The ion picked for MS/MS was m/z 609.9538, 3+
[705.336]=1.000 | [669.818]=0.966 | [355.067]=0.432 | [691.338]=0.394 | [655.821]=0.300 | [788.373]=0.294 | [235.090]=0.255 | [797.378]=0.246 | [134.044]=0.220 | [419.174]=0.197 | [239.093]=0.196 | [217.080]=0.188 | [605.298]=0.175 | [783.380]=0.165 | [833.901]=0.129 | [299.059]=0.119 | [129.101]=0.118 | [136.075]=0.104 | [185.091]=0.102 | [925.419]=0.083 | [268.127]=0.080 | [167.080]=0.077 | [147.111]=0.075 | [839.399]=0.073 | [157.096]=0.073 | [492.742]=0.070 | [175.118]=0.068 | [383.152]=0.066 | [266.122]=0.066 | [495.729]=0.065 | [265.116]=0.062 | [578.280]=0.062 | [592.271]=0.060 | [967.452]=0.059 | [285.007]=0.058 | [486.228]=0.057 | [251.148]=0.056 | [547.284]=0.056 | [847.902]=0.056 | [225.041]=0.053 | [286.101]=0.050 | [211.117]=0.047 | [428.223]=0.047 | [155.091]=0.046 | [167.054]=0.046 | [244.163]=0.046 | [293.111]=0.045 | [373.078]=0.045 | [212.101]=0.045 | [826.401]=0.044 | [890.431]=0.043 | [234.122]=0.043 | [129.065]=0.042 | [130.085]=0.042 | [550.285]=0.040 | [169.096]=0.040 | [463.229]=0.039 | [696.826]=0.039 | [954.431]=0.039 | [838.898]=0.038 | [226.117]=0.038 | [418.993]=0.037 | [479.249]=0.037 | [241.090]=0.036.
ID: AREEVNREPQEAPSTD
Match confidence: secure, 99%
Molecular formula: C73H118N24O31 | Calculated mass: 1826.8395 Da | Mass error: +0.0 ppm | Explained intensity: 55% | Observed mass: 1826.840 Da | Order not shown by the fragments: A1-E4, V5-R7, P9-Q10, P13-S14
Marked peaks:
- 134.04: y1
- 157.10: int. PS-CO
- 167.08: int. PS-H2O
- 169.10: int. AP
- 185.09: int. PS
- 211.12: b2-NH3
- 217.08: y2-H2O
- 226.12: int. PQ
- 235.09: y2
- 419.17: y4
- 428.22: b7++
- 486.23: b4
- 492.74: b8++
- 605.30: b10++
- 669.82: b11++
- 696.83: b12-NH3++
- 705.34: b12++
- 788.37: b14-H2O++
- 797.38: b14++
- 838.90: b15-H2O++
- 839.40: b15-H2O++ iso1
- 847.90: b15++
- 967.45: b8-NH3

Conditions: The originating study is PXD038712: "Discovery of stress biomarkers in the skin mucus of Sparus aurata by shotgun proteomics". The sample under study is from Sparus aurata. Sample details: material: skin mucus; treatment: repeated net-handling. enzyme=trypsin. Source instrument: Q Exactive.